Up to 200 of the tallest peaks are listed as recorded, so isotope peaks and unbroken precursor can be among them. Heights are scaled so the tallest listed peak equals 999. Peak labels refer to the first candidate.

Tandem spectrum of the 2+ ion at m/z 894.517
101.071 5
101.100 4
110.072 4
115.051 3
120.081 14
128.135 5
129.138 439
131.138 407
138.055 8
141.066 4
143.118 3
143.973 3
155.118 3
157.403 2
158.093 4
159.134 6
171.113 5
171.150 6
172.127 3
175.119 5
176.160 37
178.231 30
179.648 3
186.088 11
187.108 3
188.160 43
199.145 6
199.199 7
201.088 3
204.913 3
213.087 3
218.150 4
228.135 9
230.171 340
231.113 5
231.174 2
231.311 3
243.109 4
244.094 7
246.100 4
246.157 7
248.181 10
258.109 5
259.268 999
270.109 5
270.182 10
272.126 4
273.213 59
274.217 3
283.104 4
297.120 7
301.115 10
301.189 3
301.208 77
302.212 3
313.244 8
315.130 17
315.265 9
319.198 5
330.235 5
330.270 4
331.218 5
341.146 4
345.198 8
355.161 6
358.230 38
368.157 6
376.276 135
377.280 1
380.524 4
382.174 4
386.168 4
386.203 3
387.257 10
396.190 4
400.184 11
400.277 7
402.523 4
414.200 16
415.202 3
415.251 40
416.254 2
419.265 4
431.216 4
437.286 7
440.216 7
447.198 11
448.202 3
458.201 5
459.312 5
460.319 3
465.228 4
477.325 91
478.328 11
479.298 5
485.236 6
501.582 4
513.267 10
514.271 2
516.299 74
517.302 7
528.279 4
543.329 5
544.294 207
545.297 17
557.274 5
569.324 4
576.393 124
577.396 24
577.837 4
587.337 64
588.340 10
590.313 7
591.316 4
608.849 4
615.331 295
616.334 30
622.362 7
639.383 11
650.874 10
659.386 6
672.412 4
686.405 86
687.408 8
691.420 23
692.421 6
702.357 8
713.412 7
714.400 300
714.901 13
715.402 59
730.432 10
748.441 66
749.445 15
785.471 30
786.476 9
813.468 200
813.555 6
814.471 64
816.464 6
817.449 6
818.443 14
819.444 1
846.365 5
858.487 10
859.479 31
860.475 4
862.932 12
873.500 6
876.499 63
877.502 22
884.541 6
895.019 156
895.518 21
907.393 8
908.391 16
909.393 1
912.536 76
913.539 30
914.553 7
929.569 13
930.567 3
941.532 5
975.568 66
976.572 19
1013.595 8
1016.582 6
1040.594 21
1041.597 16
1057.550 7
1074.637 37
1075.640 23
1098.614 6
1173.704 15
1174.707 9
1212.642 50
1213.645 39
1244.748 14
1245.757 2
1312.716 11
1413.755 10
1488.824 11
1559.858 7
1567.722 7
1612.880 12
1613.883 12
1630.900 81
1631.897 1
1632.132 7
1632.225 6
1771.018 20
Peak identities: imm Q 101.07 | internal GG 115.05 | reporter ion 128.14 | reporter ion 129.14 | reporter ion 131.14 | internal AV-CO 143.12 | internal QG-CO 158.09 | internal AV 171.11 | internal VV-CO 171.15 | internal QG 186.09 | internal VV 199.15 | internal EA 201.09 | internal VQ 228.14 | intact tag 230.17 | intact tag isotope 231.17 | internal GGE 244.09 | internal GEA 258.11 | internal AVV 270.18 | internal GDV 272.13 | a1 273.21 | a1 isotope 274.22 | internal QGD 301.12 | b1 301.21 | b1 isotope 302.21 | internal GGEA 315.13 | a2 330.24 | b2 358.23 | y1 376.28 | y1 isotope 377.28 | a3 387.26 | internal VQGD 400.18 | b3 415.25 | b3 isotope 416.25 | y2-H2O 459.31 | y2-H2O isotope 460.32 | y2 477.33 | y2 isotope 478.33 | a4 516.30 | a4 isotope 517.30 | b4 544.29 | b4 isotope 545.30 | y3 576.39 | y3 isotope 577.40 | a5 587.34 | a5 isotope 588.34 | b5 615.33 | b5 isotope 616.33 | a6 686.41 | a6 isotope 687.41 | y4 691.42 | y4 isotope 692.42 | b6 714.40 | b6 isotope 715.40 | y5-H2O 730.43 | y5 748.44 | y5 isotope 749.45 | a7 785.47 | a7 isotope 786.48 | b7 813.47 | b7 isotope 814.47 | y6-H2O 858.49 | y6-NH3 859.48 | y6-NH3 isotope 860.48 | y6 876.50 | y6 isotope 877.50 | a8 884.54 | b8 912.54 | b8 isotope 913.54 | y7 975.57 | y7 isotope 976.57 | b9 1040.59 | b9 isotope 1041.60 | y8 1074.64 | y8 isotope 1075.64 | y9 1173.70 | y9 isotope 1174.71 | b11 1212.64 | b11 isotope 1213.65 | y10 1244.75 | y10 isotope 1245.76
Best hit: [+229.1629]-AGGEAVVVQGDVTK[+229.1629]
ID confidence: confident, 99%
Competing matches: none
PTMs: a TMT 6/10/11-plex tag on the N-terminus and a TMT 6/10/11-plex tag on K14; Chemical formula: C72[13C]8H136N18[15N]2O25; Bonds covered: 13 of 13; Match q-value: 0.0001; Protein: Glucose 1-dehydrogenase (gdh, P12310); Residues: 55-68; Stretches of unproven order: none

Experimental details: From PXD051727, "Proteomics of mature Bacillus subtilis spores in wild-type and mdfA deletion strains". This one is from Bacillus subtilis PY79. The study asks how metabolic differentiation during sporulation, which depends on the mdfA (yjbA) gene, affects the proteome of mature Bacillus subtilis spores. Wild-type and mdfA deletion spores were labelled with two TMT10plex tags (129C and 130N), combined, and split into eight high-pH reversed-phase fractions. Sample conditions: strain: PY79; material: mature spores; extract: high pH reversed-phase peptide fraction; fraction: 3. The digestion used trypsin. Mass spectrometer: Orbitrap Fusion.